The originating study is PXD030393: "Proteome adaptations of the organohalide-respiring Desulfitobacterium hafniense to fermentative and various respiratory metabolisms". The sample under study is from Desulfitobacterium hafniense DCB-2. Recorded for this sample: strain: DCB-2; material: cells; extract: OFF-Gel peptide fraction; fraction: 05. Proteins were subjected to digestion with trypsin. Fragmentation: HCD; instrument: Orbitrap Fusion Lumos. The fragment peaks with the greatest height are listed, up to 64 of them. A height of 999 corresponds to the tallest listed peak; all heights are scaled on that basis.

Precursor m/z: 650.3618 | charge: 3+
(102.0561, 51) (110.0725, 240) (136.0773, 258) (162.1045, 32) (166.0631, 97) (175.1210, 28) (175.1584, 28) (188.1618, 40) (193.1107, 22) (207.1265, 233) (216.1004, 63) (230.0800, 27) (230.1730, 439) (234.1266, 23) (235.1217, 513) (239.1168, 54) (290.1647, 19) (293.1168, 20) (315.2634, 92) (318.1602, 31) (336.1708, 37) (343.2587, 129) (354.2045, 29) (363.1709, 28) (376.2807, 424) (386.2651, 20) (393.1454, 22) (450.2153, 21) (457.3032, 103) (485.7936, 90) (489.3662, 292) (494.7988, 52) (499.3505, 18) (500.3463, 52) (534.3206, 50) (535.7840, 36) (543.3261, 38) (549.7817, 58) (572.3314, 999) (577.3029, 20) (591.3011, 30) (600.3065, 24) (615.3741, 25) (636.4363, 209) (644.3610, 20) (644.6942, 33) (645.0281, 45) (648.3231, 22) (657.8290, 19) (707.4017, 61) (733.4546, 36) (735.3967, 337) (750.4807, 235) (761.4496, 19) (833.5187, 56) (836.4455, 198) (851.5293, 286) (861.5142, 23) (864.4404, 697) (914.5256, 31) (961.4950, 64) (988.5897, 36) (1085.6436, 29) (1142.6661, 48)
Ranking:
1. (+229.16)-INDYEPHTNFLK(+229.16)	99%
PTMs: a TMT 6/10/11-plex tag on the N-terminus and a TMT 6/10/11-plex tag on K12
Chemical formula: C84[13C]8H139N19[15N]2O25
Calculated mass: 1948.0460 Da
Explained intensity: 92%
Bond coverage: 11 of 11
Source protein: Extracellular solute-binding protein family 5 (Dhaf_0337, B8G0Y5)
Residues: 397-408
Species: Desulfitobacterium hafniense
Measured neutral mass: 1948.064 Da
Peak assignments: y1 (376.2807), y2 (489.3662), y3 (636.4363), y4 (750.4807), y5 (851.5293), y6 (988.5897), y6^2 (494.7988), y7 (1085.6436), y7^2 (543.3261), b1 (343.2587), b2 (457.3032), b3 (572.3314), b4 (735.3967), b5 (864.4404), b6 (961.4950), b7^2 (549.7817), b8^2 (600.3065), y4-NH3 (733.4546), y5-H2O (833.5187), y6-H2O^2 (485.7936), y7-H2O^2 (534.3206), b8-H2O^2 (591.3011), b9-H2O^2 (648.3231), a1 (315.2634), a4 (707.4017), a5 (836.4455), precursor-H2O^3 (644.3610), precursor-NH3^3 (644.6942), PH-CO internal (207.1265), TN internal (216.1004), ND internal (230.0800), PH internal (235.1217), HT internal (239.1168), YE internal (293.1168), PHT-H2O internal (318.1602), PHT internal (336.1708), TNF internal (363.1709), NDY internal (393.1454), PHTN internal (450.2153), imm(E) (102.0561), imm(H) (110.0725), imm(Y) (136.0773), intact tag (230.1730), precursor-NH3^3+i (645.0281)